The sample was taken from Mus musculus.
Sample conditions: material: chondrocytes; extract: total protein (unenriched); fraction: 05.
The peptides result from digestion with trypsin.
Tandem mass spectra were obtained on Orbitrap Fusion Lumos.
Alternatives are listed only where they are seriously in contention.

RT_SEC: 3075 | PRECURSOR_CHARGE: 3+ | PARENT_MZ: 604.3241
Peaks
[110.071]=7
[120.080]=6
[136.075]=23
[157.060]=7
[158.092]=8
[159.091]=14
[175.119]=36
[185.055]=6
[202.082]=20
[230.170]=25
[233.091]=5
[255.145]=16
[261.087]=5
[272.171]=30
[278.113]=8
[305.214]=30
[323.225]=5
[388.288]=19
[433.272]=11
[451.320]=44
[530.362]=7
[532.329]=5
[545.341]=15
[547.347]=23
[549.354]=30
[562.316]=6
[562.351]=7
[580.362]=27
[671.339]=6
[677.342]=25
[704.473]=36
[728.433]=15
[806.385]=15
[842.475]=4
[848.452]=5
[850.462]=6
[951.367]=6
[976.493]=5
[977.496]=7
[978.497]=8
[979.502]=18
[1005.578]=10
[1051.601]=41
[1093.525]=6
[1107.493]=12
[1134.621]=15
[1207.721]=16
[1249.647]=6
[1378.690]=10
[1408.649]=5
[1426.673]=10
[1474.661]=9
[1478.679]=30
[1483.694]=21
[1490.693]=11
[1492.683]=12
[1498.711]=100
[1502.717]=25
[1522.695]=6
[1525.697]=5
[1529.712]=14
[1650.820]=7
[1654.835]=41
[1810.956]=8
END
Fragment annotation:
175.119	y1 +R
272.171	y2 +P
704.473	y3 +K[+304.2071]
1005.578	y5 +WD
1134.621	y6 +E
1249.647	y7 +D
1378.690	y8 +E
433.272	b1 +[+304.2071]-Q
562.316	b2 +E
677.342	b3 +D
806.385	b4 +E
1107.493	b6 +WD
158.092	y1-NH3
255.145	y2-NH3
1810.956	precursor
159.091	Imm-W
305.214	whole tag
Suggested sequence: [+304.2071]-QEDEWDK[+304.2071]PR, probability 99%
Calculated monoisotopic mass: 1809.9507 Da
Precursor error: -0.1 ppm
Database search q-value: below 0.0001
Taxon: Mus musculus
Order taken from the database: W5-D6